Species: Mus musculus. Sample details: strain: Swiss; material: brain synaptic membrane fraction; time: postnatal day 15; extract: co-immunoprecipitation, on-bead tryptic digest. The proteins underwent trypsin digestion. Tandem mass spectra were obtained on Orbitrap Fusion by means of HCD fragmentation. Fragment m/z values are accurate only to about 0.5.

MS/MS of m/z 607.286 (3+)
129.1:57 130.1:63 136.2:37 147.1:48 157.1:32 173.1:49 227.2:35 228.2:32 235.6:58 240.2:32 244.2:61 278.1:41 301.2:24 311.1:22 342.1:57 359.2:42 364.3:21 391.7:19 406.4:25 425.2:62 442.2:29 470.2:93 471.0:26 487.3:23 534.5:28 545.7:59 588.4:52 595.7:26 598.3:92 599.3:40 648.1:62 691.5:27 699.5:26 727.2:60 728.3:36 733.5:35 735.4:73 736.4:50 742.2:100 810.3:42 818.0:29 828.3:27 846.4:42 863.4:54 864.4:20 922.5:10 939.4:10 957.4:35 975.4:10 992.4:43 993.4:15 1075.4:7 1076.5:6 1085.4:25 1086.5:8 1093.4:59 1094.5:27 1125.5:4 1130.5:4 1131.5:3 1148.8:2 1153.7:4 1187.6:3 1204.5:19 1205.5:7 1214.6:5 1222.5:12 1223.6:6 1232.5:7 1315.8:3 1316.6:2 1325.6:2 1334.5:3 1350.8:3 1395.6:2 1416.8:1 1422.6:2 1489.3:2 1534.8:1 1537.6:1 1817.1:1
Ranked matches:
1. RANQQETEQFYFMK (99%)
Molecular formula: C80H118N22O25S | Share of listed intensity explained: 58% | Cleavages seen: 11 of 13 | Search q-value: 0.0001 | Protein's organism: Mus musculus | Observed mass: 1818.836 Da | Order not fixed by the main ion series: R1-N3
Assignments: a1 or y1-H2O 129.1; Y immonium 136.2; y1 147.1; b4++ 235.6; y2 278.1; b3 342.1; b6++ 364.3; y3 425.2; a4 442.2; b4 470.2; b4 isotope 471.0; b9-H2O++ 534.5; y4 588.4; b5 598.3; b5 isotope 599.3; b6 727.2; b6 isotope 728.3; y5 735.4; b7 or b13-H2O++ 828.3; y6-NH3 846.4; y6 863.4; y6 isotope 864.4; b8-H2O 939.4; b8 957.4; y7-NH3 975.4; y7 992.4; y7 isotope 993.4; y8-H2O 1075.4; b9 1085.4; b9 isotope 1086.5; y8 1093.4; y8 isotope 1094.5; y9-H2O or a10 1204.5; b10-H2O 1214.6; y9 1222.5; y9 isotope 1223.6; b10 1232.5; y10 1350.8; b11 1395.6